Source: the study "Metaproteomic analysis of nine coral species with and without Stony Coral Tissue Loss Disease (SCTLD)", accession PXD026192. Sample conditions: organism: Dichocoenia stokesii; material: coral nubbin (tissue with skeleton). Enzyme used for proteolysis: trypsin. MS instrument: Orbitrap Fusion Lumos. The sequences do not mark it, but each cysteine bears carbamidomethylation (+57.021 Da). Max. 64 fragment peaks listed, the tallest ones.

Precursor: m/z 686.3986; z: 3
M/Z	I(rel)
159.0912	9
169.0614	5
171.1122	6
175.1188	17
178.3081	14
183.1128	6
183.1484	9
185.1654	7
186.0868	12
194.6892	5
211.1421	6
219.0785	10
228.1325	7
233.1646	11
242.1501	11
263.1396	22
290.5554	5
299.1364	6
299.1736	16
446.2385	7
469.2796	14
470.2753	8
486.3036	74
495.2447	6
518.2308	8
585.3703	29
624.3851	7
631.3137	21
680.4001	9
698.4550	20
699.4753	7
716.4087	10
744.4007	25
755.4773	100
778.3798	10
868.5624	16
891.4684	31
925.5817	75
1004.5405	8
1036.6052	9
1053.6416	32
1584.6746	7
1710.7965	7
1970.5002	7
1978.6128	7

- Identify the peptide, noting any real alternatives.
  #1 M[Oxidation]AEGLLLFIQGLGLVPTLR [99%]

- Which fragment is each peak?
  175.1188	y(1)+
486.3036	y(4)+
585.3703	y(5)+
698.4550	y(6)+
755.4773	y(7)+
868.5624	y(8)+
925.5817	y(9)+
1053.6416	y(10)+
219.0785	b(2)+
518.2308	b(5)+
631.3137	b(6)+
744.4007	b(7)+
891.4684	b(8)+
1004.5405	b(9)+
469.2796	y(4)-NH3+
1036.6052	y(10)-NH3+
680.4001	parent-H2O+++
171.1122	GL internal
186.0868	QG internal
228.1325	GLG internal
242.1501	IQ internal
299.1736	IQG internal
446.2385	FIQG internal

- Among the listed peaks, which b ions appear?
  b2, b5, b6, b7, b8 and b9.